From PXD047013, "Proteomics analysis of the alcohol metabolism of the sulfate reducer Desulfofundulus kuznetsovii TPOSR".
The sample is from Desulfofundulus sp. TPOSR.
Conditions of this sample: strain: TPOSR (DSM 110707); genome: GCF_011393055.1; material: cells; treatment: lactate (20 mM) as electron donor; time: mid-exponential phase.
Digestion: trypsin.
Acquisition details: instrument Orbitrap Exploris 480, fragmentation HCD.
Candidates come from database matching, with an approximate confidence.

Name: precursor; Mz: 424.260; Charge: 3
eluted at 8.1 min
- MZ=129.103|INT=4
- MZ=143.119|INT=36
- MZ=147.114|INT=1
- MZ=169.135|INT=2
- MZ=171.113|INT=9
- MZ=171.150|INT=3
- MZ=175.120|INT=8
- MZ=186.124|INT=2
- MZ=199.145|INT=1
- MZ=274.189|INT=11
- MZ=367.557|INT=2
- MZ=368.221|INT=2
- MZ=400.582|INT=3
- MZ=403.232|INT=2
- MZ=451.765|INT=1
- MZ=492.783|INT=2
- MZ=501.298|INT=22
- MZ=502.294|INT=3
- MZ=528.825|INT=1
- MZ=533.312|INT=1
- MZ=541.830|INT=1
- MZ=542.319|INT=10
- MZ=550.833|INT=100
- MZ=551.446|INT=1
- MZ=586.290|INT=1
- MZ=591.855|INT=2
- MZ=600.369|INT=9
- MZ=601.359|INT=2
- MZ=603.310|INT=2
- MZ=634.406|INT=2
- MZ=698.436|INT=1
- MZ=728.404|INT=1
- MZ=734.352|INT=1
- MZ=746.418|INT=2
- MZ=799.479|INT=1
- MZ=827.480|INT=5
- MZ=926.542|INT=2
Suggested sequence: AVVVRTNKEVR
Confidence in the match: 99%
Other candidates: nothing close
Matched intensity: 86% | Bond coverage: 8 of 10 | Stretches of unproven order: T6-K8
Ions assigned: 550.833 y9++, 143.119 a2, 501.298 y8++, 274.189 y2, 542.319 y9-NH3++, 600.369 y10++, 171.113 b2, 175.120 y1, 171.150 int(VV-CO), 400.582 y10+++, 492.783 y8-NH3++, 746.418 y6, 591.855 y10-NH3++, 403.232 y3, 367.557 y9+++, 541.830 y9-H2O++, 728.404 y6-H2O, 199.145 int(VV), 451.765 y7++